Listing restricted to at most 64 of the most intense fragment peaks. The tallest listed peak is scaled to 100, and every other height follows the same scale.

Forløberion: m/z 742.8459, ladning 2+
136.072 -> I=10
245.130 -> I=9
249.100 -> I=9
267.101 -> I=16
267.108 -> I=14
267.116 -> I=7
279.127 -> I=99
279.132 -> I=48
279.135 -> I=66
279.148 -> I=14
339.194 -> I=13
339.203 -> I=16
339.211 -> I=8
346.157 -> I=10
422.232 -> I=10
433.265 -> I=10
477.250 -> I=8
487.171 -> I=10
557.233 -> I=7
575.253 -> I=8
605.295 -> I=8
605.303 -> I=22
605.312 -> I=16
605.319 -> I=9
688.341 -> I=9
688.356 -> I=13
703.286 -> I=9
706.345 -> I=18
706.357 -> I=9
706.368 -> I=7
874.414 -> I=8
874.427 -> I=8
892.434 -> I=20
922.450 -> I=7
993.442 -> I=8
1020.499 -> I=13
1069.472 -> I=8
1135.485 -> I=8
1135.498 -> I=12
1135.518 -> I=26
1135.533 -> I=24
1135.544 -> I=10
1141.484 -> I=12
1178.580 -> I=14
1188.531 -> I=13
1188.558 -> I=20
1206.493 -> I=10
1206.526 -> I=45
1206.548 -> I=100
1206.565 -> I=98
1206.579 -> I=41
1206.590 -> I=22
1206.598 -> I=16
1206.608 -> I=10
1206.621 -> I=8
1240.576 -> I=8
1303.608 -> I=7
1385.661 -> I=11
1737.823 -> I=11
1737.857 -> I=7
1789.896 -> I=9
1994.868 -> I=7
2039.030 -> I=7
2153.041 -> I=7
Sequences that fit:
1. HEPLQTWQDAPY (confident)
PTMs: none; Monoisotopic mass: 1483.6732 Da; Intensity explained: 31%; From protein: Transmembrane protein 87A (TMEM87A, Q8NBN3); Residues: 171-182; Species: Homo sapiens; Precursor neutral mass: 1483.677 Da
Assignments: 279.135 (y2 +PY), 267.108 (b2 +HE), 477.250 (b4 +PL), 605.303 (b5 +Q), 706.357 (b6 +T), 892.434 (b7 +W), 1020.499 (b8 +Q), 1135.518 (b9 +D), 1206.548 (b10 +A), 1303.608 (b11 +P), 575.253 (y5-H2O), 249.100 (b2-H2O), 346.157 (b3-H2O), 688.341 (b6-H2O), 874.427 (b7-H2O), 1188.531 (b10-H2O), 339.203 (internal-PLQ)

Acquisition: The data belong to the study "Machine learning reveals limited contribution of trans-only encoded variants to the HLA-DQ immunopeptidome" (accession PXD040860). Organism(s): Homo sapiens. HLA-DQ affinity purification with SPVL3 antibody from cell pellets, acid elution, offline C18 RP-HPLC fractionation at pH 2 (2-min fractions), with iRT peptides added; nanoLC C18 gradient, TripleTOF 5600, positive mode IDA with CID. Sample conditions: run type: fraction series; material: HLA-homozygous B lymphoblastoid cells; medium: RPMI with 15% fetal bovine serum and sodium pyruvate; extract: HLA-DQ-bound peptides (SPVL3 antibody affinity eluate); fraction: RP-HPLC fraction 21. Note that the peptides were measured with no protease digestion. Spectra from TripleTOF 5600.